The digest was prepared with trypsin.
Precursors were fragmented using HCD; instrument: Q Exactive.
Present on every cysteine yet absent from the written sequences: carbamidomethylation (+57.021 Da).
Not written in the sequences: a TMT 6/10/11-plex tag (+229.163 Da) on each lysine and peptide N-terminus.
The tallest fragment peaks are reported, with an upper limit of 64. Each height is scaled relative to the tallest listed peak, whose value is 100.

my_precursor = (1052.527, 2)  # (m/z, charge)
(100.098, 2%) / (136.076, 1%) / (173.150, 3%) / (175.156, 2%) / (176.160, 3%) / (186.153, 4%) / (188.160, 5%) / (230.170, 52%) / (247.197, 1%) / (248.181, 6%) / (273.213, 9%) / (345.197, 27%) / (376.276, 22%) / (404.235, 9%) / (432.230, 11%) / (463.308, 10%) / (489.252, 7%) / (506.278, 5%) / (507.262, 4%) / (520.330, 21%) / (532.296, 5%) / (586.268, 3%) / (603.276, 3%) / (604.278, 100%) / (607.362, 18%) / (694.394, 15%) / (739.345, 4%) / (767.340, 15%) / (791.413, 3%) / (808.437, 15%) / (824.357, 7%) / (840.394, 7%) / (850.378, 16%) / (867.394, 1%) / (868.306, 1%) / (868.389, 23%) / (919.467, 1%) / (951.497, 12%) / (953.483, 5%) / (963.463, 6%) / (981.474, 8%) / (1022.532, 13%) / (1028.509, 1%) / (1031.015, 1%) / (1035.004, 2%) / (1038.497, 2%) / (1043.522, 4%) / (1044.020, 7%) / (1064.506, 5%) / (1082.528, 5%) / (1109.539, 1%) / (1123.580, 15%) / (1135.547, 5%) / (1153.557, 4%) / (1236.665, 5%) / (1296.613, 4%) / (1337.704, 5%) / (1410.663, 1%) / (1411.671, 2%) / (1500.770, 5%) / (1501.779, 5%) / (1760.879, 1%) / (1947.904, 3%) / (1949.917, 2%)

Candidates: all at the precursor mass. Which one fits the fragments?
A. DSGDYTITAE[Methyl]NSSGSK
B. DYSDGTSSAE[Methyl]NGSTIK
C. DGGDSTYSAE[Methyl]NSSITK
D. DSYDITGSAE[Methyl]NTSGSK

Candidate A.

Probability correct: 90%
Peak labels:
136.076  imm. Y
230.170  intact tag
345.197  b1
376.276  y1
404.235  a2
432.230  b2
463.308  y2
489.252  b3
520.330  y3
586.268  b4-H2O
604.278  b4
607.362  y4
694.394  y5
739.345  a5
767.340  b5
791.413  y6-NH3
808.437  y6
840.394  a6
850.378  b6-H2O
868.389  b6
951.497  y7
953.483  a7
963.463  b7-H2O
981.474  b7
1022.532  y8
1043.522  precursor-H2O^2
1044.020  precursor-NH3^2
1064.506  b8-H2O
1082.528  b8
1123.580  y9
1135.547  b9-H2O
1153.557  b9
1236.665  y10
1296.613  b10
1337.704  y11
1410.663  b11
1411.671  b11 M+1
1500.770  y12
1501.779  y12 M+1